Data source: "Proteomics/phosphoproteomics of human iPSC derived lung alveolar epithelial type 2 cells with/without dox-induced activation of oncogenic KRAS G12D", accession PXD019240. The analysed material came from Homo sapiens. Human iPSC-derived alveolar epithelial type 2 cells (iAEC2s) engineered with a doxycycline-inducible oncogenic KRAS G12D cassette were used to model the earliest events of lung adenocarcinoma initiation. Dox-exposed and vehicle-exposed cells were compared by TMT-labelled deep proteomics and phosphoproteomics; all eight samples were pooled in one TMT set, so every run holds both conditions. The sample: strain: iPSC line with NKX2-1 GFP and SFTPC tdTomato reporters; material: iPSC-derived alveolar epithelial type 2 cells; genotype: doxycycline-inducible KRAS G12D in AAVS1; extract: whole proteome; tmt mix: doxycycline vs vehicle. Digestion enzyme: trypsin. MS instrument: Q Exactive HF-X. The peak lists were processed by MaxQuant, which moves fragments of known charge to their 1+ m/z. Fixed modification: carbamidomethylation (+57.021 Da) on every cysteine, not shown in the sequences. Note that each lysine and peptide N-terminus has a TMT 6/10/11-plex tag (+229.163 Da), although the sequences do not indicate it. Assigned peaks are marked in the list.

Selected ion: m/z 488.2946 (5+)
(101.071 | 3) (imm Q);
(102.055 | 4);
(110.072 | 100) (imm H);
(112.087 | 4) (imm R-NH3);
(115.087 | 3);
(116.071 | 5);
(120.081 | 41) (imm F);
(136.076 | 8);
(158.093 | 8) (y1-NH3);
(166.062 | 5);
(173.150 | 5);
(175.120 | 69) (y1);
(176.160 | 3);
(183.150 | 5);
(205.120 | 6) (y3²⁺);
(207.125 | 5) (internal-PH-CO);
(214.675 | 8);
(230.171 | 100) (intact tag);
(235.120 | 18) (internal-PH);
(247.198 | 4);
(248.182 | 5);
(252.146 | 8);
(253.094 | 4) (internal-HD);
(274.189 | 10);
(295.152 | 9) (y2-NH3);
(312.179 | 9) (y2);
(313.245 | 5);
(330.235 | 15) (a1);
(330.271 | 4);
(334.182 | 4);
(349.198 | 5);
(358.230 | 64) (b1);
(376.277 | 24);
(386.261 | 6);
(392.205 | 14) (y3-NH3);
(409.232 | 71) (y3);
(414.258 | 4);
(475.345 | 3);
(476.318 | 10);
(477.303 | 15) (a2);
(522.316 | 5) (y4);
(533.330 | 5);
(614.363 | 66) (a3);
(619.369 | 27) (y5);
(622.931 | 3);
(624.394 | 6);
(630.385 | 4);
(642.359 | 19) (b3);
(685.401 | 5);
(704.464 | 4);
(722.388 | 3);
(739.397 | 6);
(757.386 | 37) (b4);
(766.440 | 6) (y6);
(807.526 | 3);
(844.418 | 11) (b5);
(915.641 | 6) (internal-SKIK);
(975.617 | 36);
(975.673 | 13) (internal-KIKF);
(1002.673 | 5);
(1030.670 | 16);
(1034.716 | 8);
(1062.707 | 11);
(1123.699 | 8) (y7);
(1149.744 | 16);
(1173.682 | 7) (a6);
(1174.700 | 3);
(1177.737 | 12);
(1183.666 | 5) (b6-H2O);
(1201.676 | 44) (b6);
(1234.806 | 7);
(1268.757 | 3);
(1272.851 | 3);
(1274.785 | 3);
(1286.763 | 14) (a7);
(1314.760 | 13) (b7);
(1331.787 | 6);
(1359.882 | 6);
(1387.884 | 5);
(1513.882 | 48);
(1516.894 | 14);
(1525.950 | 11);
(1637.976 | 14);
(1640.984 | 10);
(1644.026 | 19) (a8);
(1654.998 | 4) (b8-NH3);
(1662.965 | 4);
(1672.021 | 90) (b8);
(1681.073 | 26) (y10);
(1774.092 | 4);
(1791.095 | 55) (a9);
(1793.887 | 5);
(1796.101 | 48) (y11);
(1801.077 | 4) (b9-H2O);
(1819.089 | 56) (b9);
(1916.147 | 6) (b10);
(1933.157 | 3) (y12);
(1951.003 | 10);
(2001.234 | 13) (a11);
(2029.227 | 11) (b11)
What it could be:
- QFHDSKIKFPLPHR (99%)
Bonds covered: 13 of 13 | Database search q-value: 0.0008 | Protein match: Large ribosomal subunit protein eL20 (RPL18A, Q02543) | Location: 144-157 | Species: Homo sapiens | Precursor neutral mass: 2436.437 Da | Order not fixed by the main ion series: none